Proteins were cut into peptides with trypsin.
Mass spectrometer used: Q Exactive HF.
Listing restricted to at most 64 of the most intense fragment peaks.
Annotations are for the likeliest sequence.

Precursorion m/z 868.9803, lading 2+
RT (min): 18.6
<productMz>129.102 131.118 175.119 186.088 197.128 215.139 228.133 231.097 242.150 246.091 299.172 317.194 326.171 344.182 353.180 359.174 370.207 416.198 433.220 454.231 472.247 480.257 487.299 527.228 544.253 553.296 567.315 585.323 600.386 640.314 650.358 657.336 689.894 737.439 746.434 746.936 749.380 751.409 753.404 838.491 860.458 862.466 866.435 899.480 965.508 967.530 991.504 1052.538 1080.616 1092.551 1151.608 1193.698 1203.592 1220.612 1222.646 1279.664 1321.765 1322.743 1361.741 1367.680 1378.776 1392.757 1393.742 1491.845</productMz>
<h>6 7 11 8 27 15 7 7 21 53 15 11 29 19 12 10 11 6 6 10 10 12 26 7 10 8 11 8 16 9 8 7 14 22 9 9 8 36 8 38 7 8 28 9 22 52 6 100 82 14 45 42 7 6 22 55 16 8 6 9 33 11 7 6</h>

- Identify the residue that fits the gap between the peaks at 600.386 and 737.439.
  The distance between the peaks is 137.053, which fits the residue mass of histidine (H), 137.059.

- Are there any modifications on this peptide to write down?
  Modifications to report: none.

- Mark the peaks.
  175.119 is y1; 317.194 is y3; 487.299 is y5; 600.386 is y6; 737.439 is y7; 838.491 is y8; 967.530 is y9; 1080.616 is y10; 1193.698 is y11; 1321.765 is y12; 1378.776 is y13; 689.894 is y13 2+; 1491.845 is y14; 746.434 is y14 2+; 246.091 is b2; 359.174 is b3; 416.198 is b4; 544.253 is b5; 657.336 is b6; 1361.741 is y13-NH3; 527.228 is b5-NH3; 640.314 is b6-NH3; 753.404 is b7-NH3; 860.458 is precursor-NH3 2+; 186.088 is internal GQ; 228.133 is internal NI; 231.097 is internal ET; 242.150 is internal QI; 299.172 is internal IGQ; 326.171 is internal LET-H2O; 344.182 is internal LET; 746.936 is y14 2+ M+1

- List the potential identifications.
  MNIGQILETHLGLAAR, almost certain, 99%

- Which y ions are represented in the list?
  y1, y3, y5, y6, y7, y8, y9, y10, y11, y12, y13 and y14.